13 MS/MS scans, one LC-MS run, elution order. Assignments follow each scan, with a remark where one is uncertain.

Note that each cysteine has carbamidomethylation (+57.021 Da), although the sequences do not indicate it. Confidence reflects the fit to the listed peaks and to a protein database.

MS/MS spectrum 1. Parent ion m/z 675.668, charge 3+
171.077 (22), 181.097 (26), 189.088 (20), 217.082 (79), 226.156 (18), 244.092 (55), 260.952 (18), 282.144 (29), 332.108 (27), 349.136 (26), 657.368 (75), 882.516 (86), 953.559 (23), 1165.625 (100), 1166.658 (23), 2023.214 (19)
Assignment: TDDQTPTTPDAPKPALGGSR, high, 90%
Mods: none
Formula: C84H137N25O33
Theoretical neutral mass: 2023.9811 Da
Termini: one end was not made by the enzyme
Marked peaks:
1165.625  y12
882.516  y9
217.082  b2
657.368  y7
244.092  internal DQ
332.108  b3
953.559  y10
189.088  a2
226.156  internal PK

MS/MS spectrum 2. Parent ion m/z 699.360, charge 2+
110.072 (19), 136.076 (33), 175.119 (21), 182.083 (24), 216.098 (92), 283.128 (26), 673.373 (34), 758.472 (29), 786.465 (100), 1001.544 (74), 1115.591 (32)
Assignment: RIQQFLSQNTY, very high, 99%
Mods: none
Formula: C62H96N18O19
Theoretical neutral mass: 1396.7099 Da
Termini: one end was not made by the enzyme
Marked peaks:
786.465  b6
216.098  internal SQ
1001.544  b8
673.373  b5
136.076  Imm-Y
1115.591  b9
283.128  y2
182.083  y1

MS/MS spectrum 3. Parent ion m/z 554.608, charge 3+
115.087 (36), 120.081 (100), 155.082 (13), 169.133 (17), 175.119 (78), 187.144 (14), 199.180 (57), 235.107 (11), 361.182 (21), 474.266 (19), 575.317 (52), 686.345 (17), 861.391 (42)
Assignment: GLYHFDAGPQTLADR as its M+1 isotope, high, 90%
Mods: none
Formula: C74H109N21O23
Theoretical neutral mass: 1659.8005 Da
Marked peaks:
120.081  Imm-F
175.119  y1
575.317  y5
861.391  b8
361.182  y3
474.266  y4
686.345  b13++
155.082  internal GP

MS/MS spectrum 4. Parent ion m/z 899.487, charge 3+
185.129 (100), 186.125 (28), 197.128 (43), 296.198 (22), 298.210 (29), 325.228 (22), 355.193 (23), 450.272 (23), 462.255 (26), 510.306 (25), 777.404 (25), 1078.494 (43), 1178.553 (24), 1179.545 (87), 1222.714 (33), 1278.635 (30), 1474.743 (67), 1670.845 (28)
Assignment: AIITSVQGAGKPVPVVTGQ[Deamidated]DSEVESVK, high, 85%
Mods: deamidation on Q19
Formula: C117H198N30O42
Theoretical neutral mass: 2695.4280 Da
Marked peaks:
185.129  b2
1179.545  y11
1474.743  y14
1078.494  y10
197.128  internal PV
1222.714  b13
298.210  b3
186.125  internal GK
1670.845  y16
462.255  y4
777.404  y7
296.198  internal VPV

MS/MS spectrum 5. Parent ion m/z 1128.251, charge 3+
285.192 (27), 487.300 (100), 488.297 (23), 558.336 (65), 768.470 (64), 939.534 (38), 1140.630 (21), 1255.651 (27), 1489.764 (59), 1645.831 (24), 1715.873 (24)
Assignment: AAGLTVEDVRPAPGPAYAGVSFDAEGNPIAPSKR as its M+2 isotope, low, 55%
Marked peaks:
487.300  y4
558.336  y5
768.470  y7
939.534  y9
1715.873  y17

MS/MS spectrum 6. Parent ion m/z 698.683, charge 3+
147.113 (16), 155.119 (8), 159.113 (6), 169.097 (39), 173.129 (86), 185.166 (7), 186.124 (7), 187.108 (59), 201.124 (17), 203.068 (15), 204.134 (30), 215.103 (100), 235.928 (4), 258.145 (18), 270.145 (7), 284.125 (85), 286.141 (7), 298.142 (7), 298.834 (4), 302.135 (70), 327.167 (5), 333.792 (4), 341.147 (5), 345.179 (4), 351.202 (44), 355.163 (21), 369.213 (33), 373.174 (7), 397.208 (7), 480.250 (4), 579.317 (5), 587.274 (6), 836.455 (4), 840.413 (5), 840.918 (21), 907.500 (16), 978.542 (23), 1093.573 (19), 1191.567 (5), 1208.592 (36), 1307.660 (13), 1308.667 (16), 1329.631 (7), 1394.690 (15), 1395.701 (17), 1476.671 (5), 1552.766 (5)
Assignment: VDSIN[Deamidated]GLSVDDAATRVEFGK, high, 90%
Mods: deamidation on N5
Formula: C89H144N24O34
Theoretical neutral mass: 2093.0277 Da
Marked peaks:
215.103  b2
173.129  internal SI-CO
284.125  b3-H2O
302.135  b3
187.108  a2
351.202  y3
1208.592  y11
204.134  y2
978.542  y9
1093.573  y10
258.145  internal GLS
201.124  internal SI
1395.701  y13 M+1
147.113  y1
1308.667  y12 M+1
907.500  y8
1394.690  y13
203.068  internal DS
1307.660  y12
286.141  internal IN[Deamidated]G
373.174  internal SIN[Deamidated]G
397.208  b4-H2O
186.124  y2-H2O
587.274  b6
840.413  y16++
1191.567  y11-NH3
579.317  y5
836.455  y7
480.250  y4

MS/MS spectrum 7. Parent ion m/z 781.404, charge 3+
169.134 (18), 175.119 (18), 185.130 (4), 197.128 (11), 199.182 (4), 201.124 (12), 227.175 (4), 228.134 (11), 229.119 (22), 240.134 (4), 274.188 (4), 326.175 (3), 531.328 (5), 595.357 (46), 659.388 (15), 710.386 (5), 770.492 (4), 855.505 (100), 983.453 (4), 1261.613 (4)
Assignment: VEITVESADADADGLPVQSGIVR as its M+1 isotope, high, 90%
Mods: none
Formula: C99H165N27O38
Theoretical neutral mass: 2340.1809 Da
Marked peaks:
855.505  y8
229.119  b2
175.119  y1
169.134  internal PV-CO
659.388  y6
201.124  a2
197.128  internal PV
228.134  internal VQ
531.328  y5
274.188  y2

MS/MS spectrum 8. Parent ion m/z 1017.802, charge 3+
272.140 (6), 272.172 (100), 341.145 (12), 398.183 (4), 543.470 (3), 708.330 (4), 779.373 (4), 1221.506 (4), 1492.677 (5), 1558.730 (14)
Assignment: AGWTIATQAFHSTGEPGADEMLATYGDPR as its M+1 isotope, low, 60%
Marked peaks:
272.172  y2
1558.730  b15
341.145  internal GEPG
1492.677  y14
398.183  b4-H2O
779.373  y7
708.330  y6

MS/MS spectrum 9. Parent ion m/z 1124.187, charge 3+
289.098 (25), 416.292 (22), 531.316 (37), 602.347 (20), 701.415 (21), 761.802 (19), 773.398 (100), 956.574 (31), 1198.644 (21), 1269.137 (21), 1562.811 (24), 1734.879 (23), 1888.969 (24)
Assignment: STDCQEN[Deamidated]PSSMIATLTAGTTVTSKDPVTWDR, low, 40% / STDCQENPSSMIATLTAGTTVTSKDPVTWDR as its M+1 isotope, very low, 10% / STDCQ[Deamidated]ENPSSMIATLTAGTTVTSKDPVTWDR, very low, 10%
A deamidated peptide is hard to tell from a heavier isotope of the unmodified one.
Marked peaks (top candidate):
773.398  y6
1562.811  y14
1734.879  y16

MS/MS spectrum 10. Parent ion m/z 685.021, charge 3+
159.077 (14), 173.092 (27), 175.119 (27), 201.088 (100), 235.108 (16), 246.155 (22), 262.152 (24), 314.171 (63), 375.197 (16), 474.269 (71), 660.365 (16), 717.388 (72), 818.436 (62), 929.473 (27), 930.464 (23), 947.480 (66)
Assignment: AEIVSFEDLVETGSVVEAR as its M+3 isotope, very high, 99%
Mods: none
Formula: C89H144N22O33
Theoretical neutral mass: 2049.0266 Da
Marked peaks:
201.088  b2
717.388  y7
474.269  y4
947.480  y9
314.171  b3
818.436  y8
173.092  a2
929.473  y9-H2O
175.119  y1
246.155  y2
375.197  y3
235.108  internal SF
660.365  y6
159.077  internal TG

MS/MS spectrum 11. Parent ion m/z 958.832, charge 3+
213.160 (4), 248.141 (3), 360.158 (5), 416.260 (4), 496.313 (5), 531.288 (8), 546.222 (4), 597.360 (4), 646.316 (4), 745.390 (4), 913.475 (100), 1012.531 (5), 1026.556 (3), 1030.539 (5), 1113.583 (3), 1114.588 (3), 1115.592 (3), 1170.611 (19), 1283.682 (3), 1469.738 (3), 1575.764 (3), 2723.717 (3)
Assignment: LVTTVTQGETPFDAEIGSLPAVDDLQR as its M+2 isotope, high, 90%
Mods: none
Formula: C125H202N32O45
Theoretical neutral mass: 2871.4502 Da
Marked peaks:
913.475  y8
1170.611  y11
531.288  y4
360.158  internal PFD
1012.531  b10-H2O
1030.539  b10
496.313  b5-H2O
213.160  b2
745.390  y6
416.260  y3
597.360  b6-H2O
646.316  y5
1026.556  y9
1115.592  y10 M+2
1114.588  y10 M+1
1283.682  y12
1113.583  y10

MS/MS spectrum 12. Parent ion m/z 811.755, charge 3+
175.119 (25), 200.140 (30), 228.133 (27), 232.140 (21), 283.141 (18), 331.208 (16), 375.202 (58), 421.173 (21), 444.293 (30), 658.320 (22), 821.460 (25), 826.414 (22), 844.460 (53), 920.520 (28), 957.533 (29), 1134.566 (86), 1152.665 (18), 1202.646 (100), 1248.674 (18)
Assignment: QVFPDAPAISASGSFIDEGVLVGR as its M+1 isotope, high, 90%
Mods: none
Formula: C109H170N28O35
Theoretical neutral mass: 2431.2383 Da
Marked peaks:
375.202  b3
844.460  y8
444.293  y4
200.140  a2
957.533  y9
228.133  b2
175.119  y1
826.414  b8
658.320  b6
232.140  y2
1248.674  y12
331.208  y3

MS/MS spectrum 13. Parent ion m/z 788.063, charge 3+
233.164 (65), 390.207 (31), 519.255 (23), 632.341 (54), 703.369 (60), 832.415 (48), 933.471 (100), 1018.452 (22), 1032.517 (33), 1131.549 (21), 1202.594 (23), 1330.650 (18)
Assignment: FIDSW[Trp->Kynurenin]HDLLAQVTEALESQR, moderate, 80%
Marked peaks:
933.471  y8
233.164  a2
703.369  y6
632.341  y5
832.415  y7
1032.517  y9
390.207  y3
519.255  y4
1202.594  b10
1018.452  b8
1131.549  b9
1330.650  b11

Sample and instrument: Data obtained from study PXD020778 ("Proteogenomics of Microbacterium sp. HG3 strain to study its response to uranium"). Biological source: Microbacterium sp. Sample conditions: strain: HG3. Digestion: trypsin. For these measurements the instrument was Q Exactive HF.